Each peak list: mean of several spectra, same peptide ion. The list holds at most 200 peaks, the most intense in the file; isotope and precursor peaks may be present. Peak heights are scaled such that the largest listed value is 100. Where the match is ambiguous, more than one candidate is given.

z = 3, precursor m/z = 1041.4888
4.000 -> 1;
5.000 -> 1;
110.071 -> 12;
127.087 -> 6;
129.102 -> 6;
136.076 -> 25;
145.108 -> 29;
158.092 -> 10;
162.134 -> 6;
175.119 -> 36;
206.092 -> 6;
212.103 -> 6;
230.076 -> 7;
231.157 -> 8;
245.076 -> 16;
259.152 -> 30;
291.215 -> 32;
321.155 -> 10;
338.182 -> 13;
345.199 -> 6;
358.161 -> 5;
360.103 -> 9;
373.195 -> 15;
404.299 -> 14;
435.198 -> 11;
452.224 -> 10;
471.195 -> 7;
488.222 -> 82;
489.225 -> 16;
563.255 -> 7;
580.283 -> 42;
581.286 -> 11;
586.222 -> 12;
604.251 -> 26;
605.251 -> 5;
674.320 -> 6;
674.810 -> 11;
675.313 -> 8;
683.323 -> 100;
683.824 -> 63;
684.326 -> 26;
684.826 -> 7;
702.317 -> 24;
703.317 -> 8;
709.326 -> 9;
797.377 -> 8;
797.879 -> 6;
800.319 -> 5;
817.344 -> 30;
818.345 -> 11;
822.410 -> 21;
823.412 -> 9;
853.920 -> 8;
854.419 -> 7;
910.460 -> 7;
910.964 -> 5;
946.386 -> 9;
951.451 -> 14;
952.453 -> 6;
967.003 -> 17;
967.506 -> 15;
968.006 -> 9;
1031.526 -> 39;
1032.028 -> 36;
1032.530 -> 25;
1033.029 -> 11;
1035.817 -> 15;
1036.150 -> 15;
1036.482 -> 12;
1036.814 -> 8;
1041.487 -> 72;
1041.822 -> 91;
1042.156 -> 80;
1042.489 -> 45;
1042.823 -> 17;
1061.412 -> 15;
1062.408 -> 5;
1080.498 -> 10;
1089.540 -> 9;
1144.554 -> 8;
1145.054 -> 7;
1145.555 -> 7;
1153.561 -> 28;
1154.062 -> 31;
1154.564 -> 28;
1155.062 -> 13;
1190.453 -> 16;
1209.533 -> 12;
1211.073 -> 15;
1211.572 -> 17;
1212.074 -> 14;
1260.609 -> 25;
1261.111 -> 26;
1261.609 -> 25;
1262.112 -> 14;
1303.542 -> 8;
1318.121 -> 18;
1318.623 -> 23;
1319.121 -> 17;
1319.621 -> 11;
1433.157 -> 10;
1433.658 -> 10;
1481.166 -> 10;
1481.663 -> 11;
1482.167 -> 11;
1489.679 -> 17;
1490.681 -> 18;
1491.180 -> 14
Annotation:
m/z 175.119: y1
m/z 338.182: y2
m/z 452.224: y3
m/z 580.283: y4
m/z 709.326: y5
m/z 822.410: y6
m/z 951.451: y7
m/z 1080.498: y8
m/z 1209.533: y9
m/z 683.323: y10 2+
m/z 797.377: y12 2+
m/z 853.920: y13 2+
m/z 910.460: y14 2+
m/z 967.003: y15 2+
m/z 1031.526: y16 2+
m/z 1153.561: y18 2+
m/z 1211.073: y19 2+
m/z 1260.609: y20 2+
m/z 1318.121: y21 2+
m/z 259.152: b1
m/z 373.195: b2
m/z 488.222: b3
m/z 702.317: b5
m/z 817.344: b6
m/z 946.386: b7
m/z 1061.412: b8
m/z 1190.453: b9
m/z 1303.542: b10
m/z 158.092: y1-NH3
m/z 321.155: y2-NH3
m/z 435.198: y3-NH3
m/z 563.255: y4-NH3
m/z 674.320: y10-H2O 2+
m/z 674.810: y10-NH3 2+
m/z 1144.554: y18-H2O 2+
m/z 471.195: b3-NH3
m/z 586.222: b4-NH3
m/z 800.319: b6-NH3
m/z 231.157: a1
m/z 345.199: a2
m/z 1035.817: precursor-NH3 3+
m/z 1041.487: precursor 3+
m/z 230.076: int ND
m/z 245.076: int DE
m/z 358.161: int DEL
m/z 360.103: int DED
m/z 136.076: imm. Y
m/z 145.108: cleaved tag
m/z 489.225: b3 isotope
m/z 581.286: y4 isotope
m/z 675.313: y10-NH3 2+ isotope
m/z 683.824: y10 2+ isotope
m/z 684.326: y10 2+ 2nd isotope
m/z 684.826: y10 2+ 3rd isotope
m/z 703.317: b5 isotope
m/z 797.879: y12 2+ isotope
m/z 818.345: b6 isotope
m/z 823.412: y6 isotope
m/z 854.419: y13 2+ isotope
m/z 910.964: y14 2+ isotope
m/z 952.453: y7 isotope
m/z 967.506: y15 2+ isotope
m/z 968.006: y15 2+ 2nd isotope
m/z 1032.028: y16 2+ isotope
m/z 1032.530: y16 2+ 2nd isotope
m/z 1033.029: y16 2+ 3rd isotope
m/z 1036.150: precursor-NH3 3+ isotope
m/z 1036.482: precursor-NH3 3+ 2nd isotope
m/z 1036.814: precursor-NH3 3+ 3rd isotope
m/z 1041.822: precursor 3+ isotope
m/z 1042.156: precursor 3+ 2nd isotope
m/z 1042.489: precursor 3+ 3rd isotope
m/z 1062.408: b8 isotope
m/z 1145.054: y18-H2O 2+ isotope
m/z 1145.555: y18-H2O 2+ 2nd isotope
m/z 1154.062: y18 2+ isotope
m/z 1154.564: y18 2+ 2nd isotope
m/z 1155.062: y18 2+ 3rd isotope
m/z 1211.572: y19 2+ isotope
m/z 1212.074: y19 2+ 2nd isotope
m/z 1261.111: y20 2+ isotope
m/z 1261.609: y20 2+ 2nd isotope
m/z 1262.112: y20 2+ 3rd isotope
m/z 1318.623: y21 2+ isotope
m/z 1319.121: y21 2+ 2nd isotope
m/z 1319.621: y21 2+ 3rd isotope
Suggested sequence: [+144.1021]-NNDDVDEDELLIIDREEELEQNYR [0.99]
Modifications: an iTRAQ 4-plex tag on the N-terminus
Explained intensity: 87%
Backbone bonds with an ion: 22 of 23
Order taken from the database: I13-D14

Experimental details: The sample derives from Plasmodium falciparum. The spectra were recorded with HCD fragmentation.